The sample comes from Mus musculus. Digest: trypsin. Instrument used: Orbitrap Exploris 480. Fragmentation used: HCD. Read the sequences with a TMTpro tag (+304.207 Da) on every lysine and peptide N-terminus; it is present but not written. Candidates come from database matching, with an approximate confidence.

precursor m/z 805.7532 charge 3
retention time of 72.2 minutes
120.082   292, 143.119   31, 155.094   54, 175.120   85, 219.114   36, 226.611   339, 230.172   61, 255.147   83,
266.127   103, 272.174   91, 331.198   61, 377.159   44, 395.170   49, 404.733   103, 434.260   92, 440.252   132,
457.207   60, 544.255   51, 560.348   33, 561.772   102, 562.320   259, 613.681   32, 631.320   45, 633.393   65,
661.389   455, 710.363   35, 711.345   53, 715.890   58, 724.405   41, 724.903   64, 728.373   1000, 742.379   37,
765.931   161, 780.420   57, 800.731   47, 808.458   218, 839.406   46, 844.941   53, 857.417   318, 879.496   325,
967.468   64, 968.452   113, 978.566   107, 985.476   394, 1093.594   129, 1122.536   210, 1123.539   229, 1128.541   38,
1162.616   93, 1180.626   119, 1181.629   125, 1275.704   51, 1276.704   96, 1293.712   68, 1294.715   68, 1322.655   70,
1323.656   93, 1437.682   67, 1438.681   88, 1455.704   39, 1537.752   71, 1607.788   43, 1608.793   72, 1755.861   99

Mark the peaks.
175.120 (y1 +R) | 272.174 (y2 +P) | 631.320 (y6) | 728.373 (y7 +P) | 857.417 (y8 +E) | 985.476 (y9 +Q) | 1122.536 (y10 +H) | 561.772 (y10^2+) | 1322.655 (y12 +SL) | 1437.682 (y13 +D) | 1607.788 (y15 +AV) | 434.260 (b1 +E) | 562.320 (b2 +Q) | 661.389 (b3 +V) | 808.458 (b4 +F) | 879.496 (b5 +A) | 978.566 (b6 +V) | 1093.594 (b7 +D) | 1180.626 (b8 +S) | 1293.712 (b9 +L) | 715.890 (b10^2+ +H) | 255.147 (y2-NH3) | 710.363 (y7-H2O) | 711.345 (y7-NH3) | 839.406 (y8-H2O) | 967.468 (y9-H2O) | 968.452 (y9-NH3) | 1162.616 (b8-H2O) | 1275.704 (b9-H2O) | 633.393 (a3) | 219.114 (FA internal) | 266.127 (HQ internal) | 377.159 (HQE-H2O internal) | 395.170 (HQE internal) | 457.207 (PGSSQ internal) | 120.082 (F immonium) | 1123.539 (y10 isotope) | 1181.629 (b8 isotope) | 1294.715 (b9 isotope) | 1323.656 (y12 isotope) | 1438.681 (y13 isotope) | 1608.793 (y15 isotope)

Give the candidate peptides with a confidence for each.
1) EQVFAVDSLHQEPGSSQPR (confidence 99%)

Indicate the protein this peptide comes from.
DNA polymerase subunit gamma-2 (Polg2, Q9QZM2), residues 97 to 115.

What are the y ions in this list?
y1, y2, y6, y7, y8, y9, y10, y12, y13 and y15.

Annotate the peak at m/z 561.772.
It is y10^2+ at m/z 561.772: the last 10 residues (HQEPGSSQPR), charge 2+.